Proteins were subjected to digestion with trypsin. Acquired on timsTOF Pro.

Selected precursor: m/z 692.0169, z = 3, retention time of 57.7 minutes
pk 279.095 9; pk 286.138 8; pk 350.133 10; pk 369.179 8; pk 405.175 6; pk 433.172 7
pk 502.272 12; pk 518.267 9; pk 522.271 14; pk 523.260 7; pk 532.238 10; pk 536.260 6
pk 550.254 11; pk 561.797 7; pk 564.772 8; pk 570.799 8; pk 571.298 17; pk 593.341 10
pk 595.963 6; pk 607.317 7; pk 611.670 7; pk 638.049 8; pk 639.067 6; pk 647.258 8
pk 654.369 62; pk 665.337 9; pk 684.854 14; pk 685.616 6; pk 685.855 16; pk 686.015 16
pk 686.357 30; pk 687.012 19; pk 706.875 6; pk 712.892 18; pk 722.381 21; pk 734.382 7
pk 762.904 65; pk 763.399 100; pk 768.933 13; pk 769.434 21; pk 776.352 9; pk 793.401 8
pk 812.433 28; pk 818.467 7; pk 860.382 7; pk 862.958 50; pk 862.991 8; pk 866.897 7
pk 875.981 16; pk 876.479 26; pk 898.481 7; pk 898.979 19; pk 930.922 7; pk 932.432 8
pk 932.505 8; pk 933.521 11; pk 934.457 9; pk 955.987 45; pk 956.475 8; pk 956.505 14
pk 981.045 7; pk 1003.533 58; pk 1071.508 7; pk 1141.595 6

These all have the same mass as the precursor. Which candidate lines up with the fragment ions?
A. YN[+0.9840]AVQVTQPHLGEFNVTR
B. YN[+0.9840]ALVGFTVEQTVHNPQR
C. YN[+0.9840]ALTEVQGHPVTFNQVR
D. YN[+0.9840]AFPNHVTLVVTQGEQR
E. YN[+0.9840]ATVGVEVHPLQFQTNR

Answer: E, YN[+0.9840]ATVGVEVHPLQFQTNR. In terms of matched b and y ions, the counts are 6 for A, 5 for B, 5 for C, 6 for D and 19 for E.

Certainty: secure
Ions assigned: 518.267 y4; 665.337 y5; 793.401 y6; 1003.533 y8; 502.272 y8^2; 570.799 y9^2; 684.854 y11^2; 734.382 y12^2; 762.904 y13^2; 812.433 y14^2; 862.958 y15^2; 898.481 y16^2; 955.987 y17^2; 279.095 b2; 350.133 b3; 550.254 b5; 934.457 b9; 1071.508 b10; 536.260 b10^2; 561.797 y9-H2O^2; 433.172 b4-H2O; 532.238 b5-H2O; 686.015 precursor-H2O^3; 286.138 int(GVE); 763.399 y13^2 iso1